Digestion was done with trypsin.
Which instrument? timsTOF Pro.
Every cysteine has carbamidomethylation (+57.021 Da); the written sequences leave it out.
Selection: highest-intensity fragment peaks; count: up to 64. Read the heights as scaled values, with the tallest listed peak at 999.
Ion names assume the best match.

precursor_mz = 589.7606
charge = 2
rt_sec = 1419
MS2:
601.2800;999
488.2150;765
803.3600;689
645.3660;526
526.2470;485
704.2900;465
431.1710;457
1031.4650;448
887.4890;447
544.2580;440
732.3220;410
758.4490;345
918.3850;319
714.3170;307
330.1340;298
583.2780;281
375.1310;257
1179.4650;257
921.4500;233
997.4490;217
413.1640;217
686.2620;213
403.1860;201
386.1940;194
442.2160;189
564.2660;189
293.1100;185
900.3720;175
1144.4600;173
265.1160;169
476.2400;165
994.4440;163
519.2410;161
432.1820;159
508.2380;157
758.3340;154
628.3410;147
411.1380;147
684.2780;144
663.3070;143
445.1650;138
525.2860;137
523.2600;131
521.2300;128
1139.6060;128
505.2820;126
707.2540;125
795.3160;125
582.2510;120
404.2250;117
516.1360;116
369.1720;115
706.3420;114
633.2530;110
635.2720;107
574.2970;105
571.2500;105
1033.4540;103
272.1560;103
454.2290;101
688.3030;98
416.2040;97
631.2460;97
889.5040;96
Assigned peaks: 330.1340 b3; 375.1310 internal GMAD; 413.1640 b4-18; 431.1710 b4; 526.2470 b5-18; 544.2580 b5; 583.2780 b6-18; 601.2800 b6; 635.2720 y6; 714.3170 b7-18; 732.3220 b7; 803.3600 b8; 900.3720 b9-18; 918.3850 b9; 1031.4650 b10
Leading candidate: DVDTLGMADIE
Match probability: 0.99
Next best: -
Molecular formula: C48H79N11O21S
Calculated mass: 1177.5173 Da
Error: -9.0 ppm
Share of listed intensity explained: 40%
Neutral mass: 1177.507 Da
Residues whose order the peaks leave open: D1-D3